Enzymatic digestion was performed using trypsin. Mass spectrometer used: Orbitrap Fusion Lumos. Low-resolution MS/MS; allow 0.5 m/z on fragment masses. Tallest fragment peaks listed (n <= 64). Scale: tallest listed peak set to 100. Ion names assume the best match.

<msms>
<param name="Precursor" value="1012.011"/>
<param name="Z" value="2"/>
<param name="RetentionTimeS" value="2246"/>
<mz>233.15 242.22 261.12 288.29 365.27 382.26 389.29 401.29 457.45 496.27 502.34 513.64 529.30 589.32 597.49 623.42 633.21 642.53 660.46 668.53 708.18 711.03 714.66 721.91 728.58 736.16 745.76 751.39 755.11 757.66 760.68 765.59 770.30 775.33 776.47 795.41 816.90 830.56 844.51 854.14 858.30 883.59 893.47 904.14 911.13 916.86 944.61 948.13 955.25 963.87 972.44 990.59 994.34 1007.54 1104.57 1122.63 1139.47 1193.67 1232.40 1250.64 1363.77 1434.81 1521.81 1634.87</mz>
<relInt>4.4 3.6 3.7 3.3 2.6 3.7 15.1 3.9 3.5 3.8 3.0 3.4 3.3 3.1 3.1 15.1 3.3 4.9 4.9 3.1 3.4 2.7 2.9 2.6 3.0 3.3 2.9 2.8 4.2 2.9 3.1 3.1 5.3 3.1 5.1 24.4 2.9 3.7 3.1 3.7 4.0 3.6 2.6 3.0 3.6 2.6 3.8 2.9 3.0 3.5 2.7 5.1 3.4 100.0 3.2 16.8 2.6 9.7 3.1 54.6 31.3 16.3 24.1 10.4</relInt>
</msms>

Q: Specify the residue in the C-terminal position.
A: Arginine, R.

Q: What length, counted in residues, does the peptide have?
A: Residue count: 19.

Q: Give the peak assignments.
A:
1007.54 → y9+
1250.64 → y12+
1363.77 → y13+
795.41 → y7+
1521.81 → y15+
1122.63 → y10+
1434.81 → y14+
389.29 → b3+
623.42 → y5+
1634.87 → y16+
1193.67 → y11+
990.59 → y9-NH3+
642.53 → b6-H2O+
660.46 → b6+
233.15 → a2+
261.12 → b2+
830.56 → b8+
883.59 → b9-H2O+
288.29 → y2+
1104.57 → y10-H2O+
597.49 → y11++
589.32 → b5+
502.34 → b4+
893.47 → y8-NH3+

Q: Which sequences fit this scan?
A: FLQLSALGADPDGDTAYIR - almost certain, 99%

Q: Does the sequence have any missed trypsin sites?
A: None present.